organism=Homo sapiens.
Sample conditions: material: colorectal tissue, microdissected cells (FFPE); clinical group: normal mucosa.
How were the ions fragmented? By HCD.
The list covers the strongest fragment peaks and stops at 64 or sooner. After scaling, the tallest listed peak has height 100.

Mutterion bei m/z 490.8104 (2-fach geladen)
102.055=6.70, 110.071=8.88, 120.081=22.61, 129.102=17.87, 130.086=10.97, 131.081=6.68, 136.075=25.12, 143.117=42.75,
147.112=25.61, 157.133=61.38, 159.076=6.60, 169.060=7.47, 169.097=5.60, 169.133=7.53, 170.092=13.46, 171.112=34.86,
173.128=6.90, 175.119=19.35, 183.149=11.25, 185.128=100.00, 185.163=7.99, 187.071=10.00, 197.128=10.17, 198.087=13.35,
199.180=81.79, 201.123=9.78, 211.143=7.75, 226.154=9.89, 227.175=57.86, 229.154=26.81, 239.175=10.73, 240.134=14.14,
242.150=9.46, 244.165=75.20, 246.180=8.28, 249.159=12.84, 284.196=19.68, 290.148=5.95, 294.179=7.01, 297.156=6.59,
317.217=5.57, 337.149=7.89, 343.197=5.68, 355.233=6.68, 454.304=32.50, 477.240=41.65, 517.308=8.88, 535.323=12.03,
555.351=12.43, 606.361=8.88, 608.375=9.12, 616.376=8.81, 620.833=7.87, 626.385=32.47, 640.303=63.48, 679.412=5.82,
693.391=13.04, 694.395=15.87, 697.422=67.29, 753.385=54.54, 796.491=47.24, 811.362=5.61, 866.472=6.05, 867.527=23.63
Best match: IAVAATPIPK
P(correct): 99%
Other possibilities: n/a
PTMs: none
Molecular formula: C46H81N11O12
Explained intensity: 43%
Source protein: Dipeptidyl peptidase 1 (CTSC, P53634)
Organism: Homo sapiens
Observed mass: 979.606 Da
Matched peaks:
102.055=6.70 unassigned, 110.071=8.88 unassigned, 120.081=22.61 unassigned, 129.102=17.87 y1-H2O+, 130.086=10.97 y1-NH3+, 131.081=6.68 unassigned, 136.075=25.12 unassigned, 143.117=42.75 unassigned,
147.112=25.61 y1+, 157.133=61.38 a2+, 159.076=6.60 unassigned, 169.060=7.47 unassigned, 169.097=5.60 unassigned, 169.133=7.53 unassigned, 170.092=13.46 unassigned, 171.112=34.86 unassigned,
173.128=6.90 unassigned, 175.119=19.35 unassigned, 183.149=11.25 unassigned, 185.128=100.00 b2+, 185.163=7.99 unassigned, 187.071=10.00 unassigned, 197.128=10.17 unassigned, 198.087=13.35 unassigned,
199.180=81.79 unassigned, 201.123=9.78 unassigned, 211.143=7.75 unassigned, 226.154=9.89 y2-H2O+, 227.175=57.86 unassigned, 229.154=26.81 unassigned, 239.175=10.73 unassigned, 240.134=14.14 unassigned,
242.150=9.46 internal AVA, 244.165=75.20 y2+, 246.180=8.28 unassigned, 249.159=12.84 unassigned, 284.196=19.68 b3+, 290.148=5.95 unassigned, 294.179=7.01 unassigned, 297.156=6.59 unassigned,
317.217=5.57 unassigned, 337.149=7.89 unassigned, 343.197=5.68 internal VAAT, 355.233=6.68 b4+, 454.304=32.50 y4+, 477.240=41.65 unassigned, 517.308=8.88 unassigned, 535.323=12.03 unassigned,
555.351=12.43 y5+, 606.361=8.88 b7-H2O+, 608.375=9.12 y6-H2O+, 616.376=8.81 unassigned, 620.833=7.87 unassigned, 626.385=32.47 y6+, 640.303=63.48 unassigned, 679.412=5.82 y7-H2O+,
693.391=13.04 unassigned, 694.395=15.87 unassigned, 697.422=67.29 y7+, 753.385=54.54 unassigned, 796.491=47.24 y8+, 811.362=5.61 unassigned, 866.472=6.05 unassigned, 867.527=23.63 y9+